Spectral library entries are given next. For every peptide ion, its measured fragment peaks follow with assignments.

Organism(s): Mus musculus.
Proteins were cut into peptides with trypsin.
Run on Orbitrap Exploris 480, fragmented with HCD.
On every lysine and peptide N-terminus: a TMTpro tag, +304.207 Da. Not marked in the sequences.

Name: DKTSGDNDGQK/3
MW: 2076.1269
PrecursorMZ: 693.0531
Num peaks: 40
175.120 364
230.171 696
233.182 230
272.173 234
305.216 449 intact tag
388.290 174
420.243 423 b1
451.322 729 y1
546.290 190
606.843 189 b6++
636.403 999 y3
660.872 677
661.370 689
687.713 284
721.380 243 b8++
751.431 211 y4
865.475 298 y5
886.971 209
950.501 260
952.501 202
958.508 494
959.010 997
961.517 823
1058.562 177
1124.558 178 y8
1159.598 207
1160.598 332
1212.676 226 b6
1224.606 211
1225.608 296 y9
1227.624 183
1282.613 194
1286.630 213
1737.855 190
1754.878 229
1755.876 286
1762.893 261
1764.899 220
1766.906 476
1768.906 315
P(correct): 99%

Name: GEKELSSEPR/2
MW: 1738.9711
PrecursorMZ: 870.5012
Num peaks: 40
175.120 103 y1
230.172 54
232.178 29
233.181 36
255.147 81 y2-NH3
272.173 621 y2
272.182 41
488.249 37 y4
491.282 33 b2
512.820 34
575.282 46 y5
585.377 52
670.397 45 b7++
688.366 122 y6
734.917 65 b8++
792.448 29
822.470 29
840.482 41
861.494 80 parent-H2O++
861.986 136 parent-NH3++
1052.632 42 b4
1249.714 59 y8
1252.749 45 b6
1306.689 34
1307.693 66
1308.692 82
1435.782 31
1440.830 40 a8
1468.822 191 b8
1507.820 79
1510.826 40
1560.841 71
1561.829 174
1567.854 43
1577.859 261
1578.854 792
1579.852 999
1584.868 222
1607.856 44
1608.853 83
P(correct): 99%

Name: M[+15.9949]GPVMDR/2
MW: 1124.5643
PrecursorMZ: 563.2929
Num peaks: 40
158.093 42 y1-NH3
175.120 432 y1
273.121 47 y2-NH3
274.189 30
276.217 35
277.220 36
388.254 25
404.162 52 y3-NH3
445.275 46 b2-CH4SO
480.772 28
487.275 60
494.285 28
509.274 45 b2
517.782 33
531.293 999 parent-CH4SO++
555.781 42
574.268 40
587.387 55
613.402 46
615.294 96
617.311 35 y5
641.398 87 b4-CH4SO
657.305 26 y6-NH3
674.332 102 y6
727.328 25
729.339 33
757.370 26
883.415 59
884.416 59
887.468 78 b6-CH4SO
899.444 132
900.442 390
901.441 517
906.458 130
929.438 35
931.443 41
964.441 48
965.438 80
967.446 38
970.460 27
P(correct): 95%